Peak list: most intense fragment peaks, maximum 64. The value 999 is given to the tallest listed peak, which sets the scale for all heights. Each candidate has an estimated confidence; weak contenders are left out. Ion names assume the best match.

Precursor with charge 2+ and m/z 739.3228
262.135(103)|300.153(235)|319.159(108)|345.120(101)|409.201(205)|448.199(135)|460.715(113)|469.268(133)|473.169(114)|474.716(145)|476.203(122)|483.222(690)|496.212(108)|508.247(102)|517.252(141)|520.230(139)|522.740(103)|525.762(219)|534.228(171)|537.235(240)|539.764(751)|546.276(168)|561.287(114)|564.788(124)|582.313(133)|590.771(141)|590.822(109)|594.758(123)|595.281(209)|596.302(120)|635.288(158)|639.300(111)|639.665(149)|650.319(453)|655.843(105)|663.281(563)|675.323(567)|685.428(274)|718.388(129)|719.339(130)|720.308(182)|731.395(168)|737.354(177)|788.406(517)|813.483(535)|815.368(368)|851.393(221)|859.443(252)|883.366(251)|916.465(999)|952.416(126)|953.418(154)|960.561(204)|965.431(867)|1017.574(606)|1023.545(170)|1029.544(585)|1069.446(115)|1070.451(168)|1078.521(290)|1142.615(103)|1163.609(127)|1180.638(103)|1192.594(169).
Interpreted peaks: y2 +DK = 262.135 | y3 +F = 409.201 | y4 +W = 595.281 | y6 +GY = 815.368 | y7 +H = 952.416 | y8++ +D = 534.228 | y9++ +I = 590.771 | b5 = 663.281 | b6 +G = 720.308 | b7 +Y = 883.366 | b8 +W = 1069.446 | a5 = 635.288
ID: [Gln->pyro-Glu]-QWIDHGYWFDK, near certain, 99%
PTMs: cyclisation to pyroglutamate on the N-terminus
Molecular formula: C73H88N16O18
Share of listed intensity explained: 17%
Backbone bonds with an ion: 8 of 10
Order taken from the database: Q1-W2, D10-K11

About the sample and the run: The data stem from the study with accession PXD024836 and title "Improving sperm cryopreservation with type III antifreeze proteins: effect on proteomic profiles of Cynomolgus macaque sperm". Sample details: organism: Macaca fascicularis; material: sperm. Protease used: trypsin. The instrument in this experiment was timsTOF Pro.